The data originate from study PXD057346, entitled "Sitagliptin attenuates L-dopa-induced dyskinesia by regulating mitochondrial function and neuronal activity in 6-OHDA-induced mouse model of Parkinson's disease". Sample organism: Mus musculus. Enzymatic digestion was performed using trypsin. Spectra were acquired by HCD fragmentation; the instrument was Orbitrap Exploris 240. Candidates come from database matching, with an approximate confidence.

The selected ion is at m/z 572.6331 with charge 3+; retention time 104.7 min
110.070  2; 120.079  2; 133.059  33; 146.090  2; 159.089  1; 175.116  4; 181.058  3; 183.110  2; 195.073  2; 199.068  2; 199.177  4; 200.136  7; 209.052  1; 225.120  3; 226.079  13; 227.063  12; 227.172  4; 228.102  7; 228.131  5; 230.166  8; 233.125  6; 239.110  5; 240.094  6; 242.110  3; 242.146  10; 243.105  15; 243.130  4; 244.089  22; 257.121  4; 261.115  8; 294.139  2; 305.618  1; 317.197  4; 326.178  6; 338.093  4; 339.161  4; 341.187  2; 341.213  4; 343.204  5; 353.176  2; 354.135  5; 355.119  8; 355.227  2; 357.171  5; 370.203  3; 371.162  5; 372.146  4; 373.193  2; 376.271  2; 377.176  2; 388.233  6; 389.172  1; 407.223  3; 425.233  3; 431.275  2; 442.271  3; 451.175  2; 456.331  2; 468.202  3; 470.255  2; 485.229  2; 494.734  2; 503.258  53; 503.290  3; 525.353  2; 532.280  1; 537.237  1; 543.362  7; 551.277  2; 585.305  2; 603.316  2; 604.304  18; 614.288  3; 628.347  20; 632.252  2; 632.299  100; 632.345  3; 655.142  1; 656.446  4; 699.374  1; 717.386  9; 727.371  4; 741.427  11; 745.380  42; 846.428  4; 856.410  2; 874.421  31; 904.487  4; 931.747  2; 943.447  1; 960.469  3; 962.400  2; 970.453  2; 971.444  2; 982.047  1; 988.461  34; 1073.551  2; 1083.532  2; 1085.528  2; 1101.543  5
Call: [+229.1629]-SADELENLILQQN (0.99)
Modified residues: a TMT 6/10/11-plex tag on the N-terminus
Chemical formula: C70[13C]4H123N18[15N]O27
Calculated monoisotopic mass: 1714.8940 Da
Error: -9.6 ppm
Intensity explained: 70%
Bond coverage: 11 of 12
Peak labels: y1 (133.059) | internal LI-CO (199.177) | internal NL-CO (200.136) | internal EL-H2O (225.120) | internal LI (227.172) | internal NL (228.131) | cleaved tag (230.166) | internal LQ (242.146) | y2-H2O (243.105) | internal EL (243.130) | y2-NH3 (244.089) | internal QQ (257.121) | y2 (261.115) | b1 (317.197) | internal LEN-H2O (339.161) | internal NLI (341.213) | internal ILQ (355.227) | internal LEN (357.171) | internal LQQ (370.203) | y3-H2O (371.162) | y3-NH3 (372.146) | b2 (388.233) | y3 (389.172) | internal LENL (470.255) | y4-NH3 (485.229) | b3 (503.258) | a4 (604.304) | b4-H2O (614.288) | b4 (632.299) | a5 (717.386) | b5-H2O (727.371) | b5 (745.380) | a6 (846.428) | b6-H2O (856.410) | b6 (874.421) | a7 (960.469) | b7-H2O (970.453) | b7-NH3 (971.444) | b7 (988.461) | a8 (1073.551) | b8-H2O (1083.532) | b8 (1101.543)